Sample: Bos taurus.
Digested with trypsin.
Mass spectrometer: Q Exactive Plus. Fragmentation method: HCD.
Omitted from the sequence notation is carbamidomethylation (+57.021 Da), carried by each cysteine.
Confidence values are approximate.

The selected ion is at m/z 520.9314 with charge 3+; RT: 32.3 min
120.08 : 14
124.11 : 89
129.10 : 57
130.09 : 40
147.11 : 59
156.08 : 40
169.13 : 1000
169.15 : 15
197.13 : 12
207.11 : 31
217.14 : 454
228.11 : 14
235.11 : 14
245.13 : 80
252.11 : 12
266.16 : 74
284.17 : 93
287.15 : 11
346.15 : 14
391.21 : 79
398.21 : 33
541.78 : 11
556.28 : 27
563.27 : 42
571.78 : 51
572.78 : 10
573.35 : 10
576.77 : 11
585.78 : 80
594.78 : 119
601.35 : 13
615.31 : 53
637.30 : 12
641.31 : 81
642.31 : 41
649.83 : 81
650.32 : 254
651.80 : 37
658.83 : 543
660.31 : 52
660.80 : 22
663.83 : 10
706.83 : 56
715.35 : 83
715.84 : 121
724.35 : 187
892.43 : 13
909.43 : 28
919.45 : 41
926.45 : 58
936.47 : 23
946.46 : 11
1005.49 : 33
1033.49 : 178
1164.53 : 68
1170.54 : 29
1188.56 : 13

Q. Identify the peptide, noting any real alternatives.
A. LMSFRPICSANHK
Confidence in the match: 0.99

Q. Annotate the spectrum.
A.
y11^2+: 658.83
a2: 217.14
y11-NH3^2+: 650.32
y12^2+: 724.35
y12-NH3^2+: 715.84
y2: 284.17
y11-H2O^2+: 649.83
b2: 245.13
SFR internal: 391.21
y2-H2O: 266.16
y1: 147.11
y8: 926.45
y1-H2O: 129.10
y10^2+: 615.31
y1-NH3: 130.09
b8: 1005.49
y3: 398.21
SF-CO internal: 207.11
y8-NH3: 909.43
y5: 556.28
imm(F): 120.08
SF internal: 235.11
NH internal: 252.11
y9^2+: 541.78

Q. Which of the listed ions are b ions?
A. b2 and b8.

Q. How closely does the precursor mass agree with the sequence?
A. The calculated m/z equals 520.9306; accordingly, the error equals +1.5 ppm.

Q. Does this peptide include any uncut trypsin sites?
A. No.

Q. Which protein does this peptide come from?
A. Beta-crystallin A3 (CRYBA1, P11843), residues 110 to 122.